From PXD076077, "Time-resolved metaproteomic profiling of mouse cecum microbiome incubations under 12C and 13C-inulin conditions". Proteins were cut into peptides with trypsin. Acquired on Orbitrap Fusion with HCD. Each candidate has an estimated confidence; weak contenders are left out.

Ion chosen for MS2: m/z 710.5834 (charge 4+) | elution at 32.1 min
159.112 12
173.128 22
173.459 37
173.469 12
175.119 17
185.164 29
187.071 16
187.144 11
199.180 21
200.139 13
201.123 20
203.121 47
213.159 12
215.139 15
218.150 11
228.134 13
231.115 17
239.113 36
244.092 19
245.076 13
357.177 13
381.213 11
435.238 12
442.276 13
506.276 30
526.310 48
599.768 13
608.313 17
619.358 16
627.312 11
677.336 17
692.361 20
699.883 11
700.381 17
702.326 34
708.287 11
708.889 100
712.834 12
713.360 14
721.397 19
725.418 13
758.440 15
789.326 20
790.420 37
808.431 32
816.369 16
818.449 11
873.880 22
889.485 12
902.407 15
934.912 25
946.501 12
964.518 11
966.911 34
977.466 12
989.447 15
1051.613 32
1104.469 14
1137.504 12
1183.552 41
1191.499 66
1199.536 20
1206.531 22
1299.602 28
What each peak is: {"y1": 175.12, "DGA internal": 244.09, "y3": 435.24, "y4-CH4SO": 442.28, "y4": 506.28, "b7": 608.31, "y5": 619.36, "b8": 721.40, "b9-H2O": 790.42, "b9": 808.43, "y14++": 816.37, "y15++": 873.88, "b10-H2O": 889.49, "y17-CH4SO++": 934.91, "b11-H2O": 946.50, "b11": 964.52, "y17++": 966.91, "y8": 977.47, "y9": 1137.50}
Putative peptide: IGATHAGISVGEDGATHQC[Carbamidomethyl]NEDIALM[Oxidation]R
Probability correct: 99%
Other contenders: none in contention
Chemical formula: C115H187N37O43S2; Monoisotopic mass: 2838.3025 Da; Error: +0.7 ppm; Share of listed intensity explained: 27%; Bond coverage: 13 of 26